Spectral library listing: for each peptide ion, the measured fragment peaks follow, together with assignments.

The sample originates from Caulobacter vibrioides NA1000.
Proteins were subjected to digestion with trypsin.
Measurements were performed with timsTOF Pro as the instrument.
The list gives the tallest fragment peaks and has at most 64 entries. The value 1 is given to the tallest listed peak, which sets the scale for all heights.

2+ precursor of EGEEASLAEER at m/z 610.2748
231.097: 0.03 = int EE-CO
241.081: 0.09 = int EE-H2O
259.093: 0.03 = int EE
269.124: 0.02
270.108: 0.09
286.149: 0.03 = y2-H2O+
298.105: 0.17 = b3-H2O+
304.162: 0.10 = y2+
312.124: 0.04
316.113: 0.08 = b3+
323.136: 0.06
330.135: 0.03
331.136: 0.03
354.156: 0.02
363.128: 0.04
381.143: 0.08
382.131: 0.04
385.132: 0.03
387.150: 0.04 = int GEEA
409.139: 0.11
415.144: 0.02
427.150: 0.14 = b4-H2O+
429.156: 0.03
433.205: 0.28 = y3+
445.157: 0.15 = b4+
452.175: 0.06
454.232: 0.03
462.167: 0.03
463.690: 0.03
471.174: 0.03
480.172: 0.05
496.715: 0.03
498.182: 0.22 = b5-H2O+
502.307: 0.02
504.240: 0.68 = y4+
506.718: 0.02
512.233: 0.04
516.192: 0.03 = b5+
518.247: 0.03
537.254: 0.02
549.199: 0.06
555.696: 0.02
562.177: 0.03
565.170: 0.03
567.210: 0.11
585.217: 0.09 = b6-H2O+
592.274: 0.07
592.763: 0.06
601.776: 0.03
603.227: 0.02 = b6+
617.327: 0.37 = y5+
653.278: 0.03
680.284: 0.03
686.349: 0.04 = y6-H2O+
698.297: 0.08 = b7-H2O+
704.359: 1.00 = y6+
751.332: 0.02
758.380: 0.04
769.346: 0.02
775.399: 0.67 = y7+
849.362: 0.02
886.427: 0.09 = y8-H2O+
904.440: 0.34 = y8+
1219.547: 0.09 = precursor+
Conf.: 99%

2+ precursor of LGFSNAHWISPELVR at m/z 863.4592
292.130: 0.01
318.177: 0.01 = b3+
323.148: 0.01
387.269: 0.01 = y3+
395.183: 0.03
401.201: 0.01
431.229: 0.01
437.215: 0.01
519.260: 0.02 = b5+
526.295: 0.02
545.274: 0.02
554.275: 0.01
569.814: 0.01
586.272: 0.01
613.365: 0.02 = y5+
653.337: 0.02
660.326: 0.01
661.352: 0.01 = y11++
682.330: 0.01
697.299: 0.01
699.357: 0.07 = a7+
700.398: 0.06 = y6+
702.412: 0.02
727.352: 0.08 = b7+
730.366: 0.01
745.763: 0.01
813.481: 0.06 = y7+
813.488: 0.04
813.912: 0.01
831.449: 0.01
846.452: 0.01
854.960: 0.01
855.441: 0.04
866.114: 0.01
913.427: 0.02 = b8+
914.430: 0.02
971.489: 0.03
972.997: 0.01
984.466: 0.01
999.559: 0.03 = y8+
1000.528: 0.01
1136.619: 0.04 = y9+
1455.762: 0.01
1725.909: 1.00 = precursor+
Conf.: 99%

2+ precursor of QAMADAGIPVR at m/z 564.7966
238.119: 0.02
242.984: 0.01
255.146: 0.02
257.162: 0.01 = y2-NH3+
274.186: 0.02 = y2+
312.134: 0.05
313.127: 0.05
313.183: 0.01
314.103: 0.04
314.118: 0.23 = b3-NH3+
318.108: 0.05
320.107: 0.02
331.145: 0.04 = b3+
343.115: 0.01
354.205: 0.07
354.214: 0.08 = y3-NH3+
357.157: 0.02
371.240: 0.42 = y3+
375.840: 0.01
384.170: 0.04 = b4-H2O+
385.136: 0.01
385.156: 0.05 = b4-NH3+
385.200: 0.01
400.227: 0.02
407.679: 0.01
432.187: 0.01
446.169: 0.03
451.206: 0.01
454.177: 0.03
470.735: 0.01
471.256: 0.02
472.194: 0.01
484.320: 0.05 = y4+
486.250: 0.01
499.198: 0.07 = b5-H2O+
500.185: 0.08 = b5-NH3+
503.190: 0.02
531.260: 0.02
531.781: 0.01
541.346: 0.35 = y5+
551.650: 0.01
558.290: 0.09
571.210: 0.05
571.221: 0.02 = b6-NH3+
612.383: 0.50 = y6+
627.243: 0.11
673.309: 0.05
704.384: 0.01
709.402: 0.04 = y7-H2O+
710.375: 0.01
727.410: 0.50 = y7+
737.392: 0.02
740.341: 0.06 = b8-H2O+
780.439: 0.02 = y8-H2O+
786.406: 0.04
798.445: 0.47 = y8+
899.495: 0.02
900.470: 0.03
929.485: 0.30 = y9+
1000.524: 0.11 = y10+
1002.521: 0.01
1016.481: 0.02
1092.562: 0.03
1110.573: 1.00
Conf.: 99%